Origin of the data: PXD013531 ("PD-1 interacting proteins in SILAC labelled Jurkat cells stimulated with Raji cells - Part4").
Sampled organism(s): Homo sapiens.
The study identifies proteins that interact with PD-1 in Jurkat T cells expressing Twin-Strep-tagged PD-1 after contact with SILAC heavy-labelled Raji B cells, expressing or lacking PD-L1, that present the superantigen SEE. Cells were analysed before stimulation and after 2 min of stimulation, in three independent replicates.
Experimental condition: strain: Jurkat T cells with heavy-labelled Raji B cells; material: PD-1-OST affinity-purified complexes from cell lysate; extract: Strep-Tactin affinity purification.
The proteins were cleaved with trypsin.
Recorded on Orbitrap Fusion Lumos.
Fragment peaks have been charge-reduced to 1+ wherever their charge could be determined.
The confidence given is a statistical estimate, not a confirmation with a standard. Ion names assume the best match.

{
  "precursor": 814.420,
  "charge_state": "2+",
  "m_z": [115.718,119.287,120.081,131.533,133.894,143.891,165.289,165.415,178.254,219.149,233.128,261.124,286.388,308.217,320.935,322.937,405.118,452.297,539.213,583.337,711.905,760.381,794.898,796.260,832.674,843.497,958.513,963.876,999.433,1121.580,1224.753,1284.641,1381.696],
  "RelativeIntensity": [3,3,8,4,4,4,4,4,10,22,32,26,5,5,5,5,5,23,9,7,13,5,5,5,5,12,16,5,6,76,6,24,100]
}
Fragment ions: y_4 452.30 | y_5 +M 583.34 | y_7 +LF 843.50 | y_8 +D 958.51 | y_9 +Y 1121.58 | y_10 +Y 1284.64 | y_11 +P 1381.70 | a_2 219.15 | internal-PY-CO 233.13 | internal-PY 261.12 | internal-PYYD 539.21 | Imm-F 120.08
Peptide candidates:
  FVPYYDLFMPSLK(+8), probability 0.98
Modified residues: a heavy SILAC label on K13
Formula: C75[13C]6H114N12[15N]2O19S
Monoisotopic mass: 1626.8247 Da